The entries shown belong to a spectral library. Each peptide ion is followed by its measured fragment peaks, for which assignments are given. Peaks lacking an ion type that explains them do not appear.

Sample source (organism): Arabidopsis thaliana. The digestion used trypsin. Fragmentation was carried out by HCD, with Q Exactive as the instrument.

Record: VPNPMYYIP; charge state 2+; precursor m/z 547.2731
86.097   6453 "Imm-L/I"
116.071   9999 "y1"
136.076   3117 "Imm-Y"
309.155   360 "PNP internal"
311.172   473 "b3"
392.164   631 "PMY internal"
440.196   415 "PNPM internal"
539.265   402 "b5"
555.226   651 "PMYY internal"
603.257   479 "PNPMY internal"
702.323   1308 "b6"
865.385   890 "b7"
How sure: 0.98

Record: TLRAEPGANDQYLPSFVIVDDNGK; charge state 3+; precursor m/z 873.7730
185.093   487 "PS internal"
187.145   433 "a2"
207.113   648 "SF-CO internal"
235.109   442 "SF internal"
244.093   458 "DQ internal"
314.150   772 "PSF-H2O internal"
318.178   553 "y3"
332.160   1388 "PSF internal"
398.721   481 "b8++"
431.230   1803 "PSFV internal"
433.204   1030 "y4"
455.188   1269 "PGAND internal"
455.743   443 "b9++"
513.256   1415 "b10++"
543.325   578 "a5"
544.317   1389 "PSFVI internal"
548.230   2202 "y5"
568.777   468 "b11-NH3++"
571.320   4021 "b5"
577.281   1542 "b11++"
583.248   860 "PGANDQ internal"
595.808   1083 "y11++"
630.271   536 "y6-NH3"
643.377   521 "PSFVIV internal"
647.299   2780 "y6"
658.814   2335 "b12++"
715.360   914 "b13++"
725.395   926 "b7"
743.354   495 "y7-NH3"
760.383   2810 "y7"
796.432   1765 "b8"
859.452   1787 "y8"
910.478   1084 "b9"
1006.517   1148 "y9"
1025.501   2737 "b10"
1093.552   1571 "y10"
1153.558   3091 "b11"
1172.597   760 "y11-H2O"
1173.578   1089 "y11-NH3"
1190.606   9999 "y11"
1228.588   625 "b23-NH3++"
1288.624   1235 "a12"
1303.681   954 "y12"
1316.621   2241 "b12"
1401.712   1958 "a13"
1429.706   2983 "b13"
1466.765   623 "y13"
How sure: 0.99